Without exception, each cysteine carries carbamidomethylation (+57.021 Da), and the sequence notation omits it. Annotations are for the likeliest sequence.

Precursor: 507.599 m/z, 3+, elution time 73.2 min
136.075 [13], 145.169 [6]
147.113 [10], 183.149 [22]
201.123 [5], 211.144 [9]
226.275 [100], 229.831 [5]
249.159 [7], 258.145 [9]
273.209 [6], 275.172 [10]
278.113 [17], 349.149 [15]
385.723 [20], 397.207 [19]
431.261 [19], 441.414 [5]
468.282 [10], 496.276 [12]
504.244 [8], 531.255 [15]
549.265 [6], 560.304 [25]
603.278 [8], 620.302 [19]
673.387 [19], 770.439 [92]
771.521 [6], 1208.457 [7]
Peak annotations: {"y1": 147.113, "y2": 275.172, "y4": 431.261, "y5": 560.304, "y6": 673.387, "y7": 770.439, "y7 2+": 385.723, "b5": 549.265, "b6": 620.302, "y2-NH3": 258.145, "b5-H2O": 531.255, "b6-NH3": 603.278, "int(PI-CO)": 183.149, "int(SI)": 201.123, "int(PI)": 211.144, "int(YN)": 278.113, "int(YNA)": 349.149, "int(PIEG)": 397.207, "int(PIEGV)": 496.276, "imm(Y)": 136.075}
Best candidate: ASIYNAMPIEGVQK
Reliability: secure
PTMs: none | Calculated monoisotopic mass: 1519.7705 Da | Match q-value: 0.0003 | Protein's organism: Chlamydomonas reinhardtii | Neutral mass: 1519.775 Da

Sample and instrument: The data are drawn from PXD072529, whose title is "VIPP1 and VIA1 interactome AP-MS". The study covers Synechocystis sp. PCC 6803 and Chlamydomonas reinhardtii. Recorded for this sample: extract: co-immunoprecipitation eluate, in-gel trypsin digest. The protease used was trypsin. MS/MS fragmentation: HCD.